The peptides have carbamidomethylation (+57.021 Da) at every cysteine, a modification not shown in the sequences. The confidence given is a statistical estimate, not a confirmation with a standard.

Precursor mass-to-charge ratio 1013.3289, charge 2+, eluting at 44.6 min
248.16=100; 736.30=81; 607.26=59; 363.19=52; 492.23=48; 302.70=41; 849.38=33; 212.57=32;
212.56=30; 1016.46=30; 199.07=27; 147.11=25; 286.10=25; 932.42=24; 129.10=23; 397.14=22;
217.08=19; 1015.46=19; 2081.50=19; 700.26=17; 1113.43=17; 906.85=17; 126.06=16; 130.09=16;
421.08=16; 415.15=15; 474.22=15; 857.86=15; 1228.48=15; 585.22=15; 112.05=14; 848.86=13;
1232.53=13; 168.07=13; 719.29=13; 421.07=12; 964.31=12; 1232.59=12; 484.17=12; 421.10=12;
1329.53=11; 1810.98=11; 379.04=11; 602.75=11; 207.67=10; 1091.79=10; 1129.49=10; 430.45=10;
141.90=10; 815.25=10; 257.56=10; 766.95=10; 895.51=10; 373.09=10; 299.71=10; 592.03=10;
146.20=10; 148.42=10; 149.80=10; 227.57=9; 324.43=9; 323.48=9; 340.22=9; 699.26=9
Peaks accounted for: 147.11 -> y1; 248.16 -> y2; 363.19 -> y3; 492.23 -> y4; 607.26 -> y5; 736.30 -> y6; 849.38 -> y7; 217.08 -> b2; 815.25 -> b7; 129.10 -> y1-H2O; 130.09 -> y1-NH3; 474.22 -> y4-H2O; 932.42 -> y8-H3PO4; 1113.43 -> y9-H3PO4; 199.07 -> b2-H2O; 286.10 -> b3-H2O; 415.15 -> b4-H2O
Top hit: ESSES[Phospho]TNT[Phospho]T[Phospho]IEDEDTK
Chance of being right: 0.40
Other candidates: ESS[Phospho]ESTNT[Phospho]T[Phospho]IEDEDTK (confidence 0.25); ESSEST[Phospho]NT[Phospho]T[Phospho]IEDEDTK (confidence 0.15); none of these (confidence 0.20)
The site of the modification is ambiguous.
Observed mass: 2024.643 Da

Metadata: The specimen is from Homo sapiens. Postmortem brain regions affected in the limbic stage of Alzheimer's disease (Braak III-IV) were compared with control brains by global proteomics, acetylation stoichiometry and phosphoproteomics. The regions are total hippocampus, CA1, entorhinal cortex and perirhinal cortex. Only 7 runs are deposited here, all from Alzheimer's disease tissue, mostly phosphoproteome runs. Conditions of this sample: material: brain tissue, CA1 field of hippocampus; clinical group: Alzheimer's disease (Braak stage III-IV); extract: Fe(III)-IMAC phosphopeptide enrichment. Protease for the digest: trypsin. How were the spectra acquired? On Q Exactive HF, using HCD.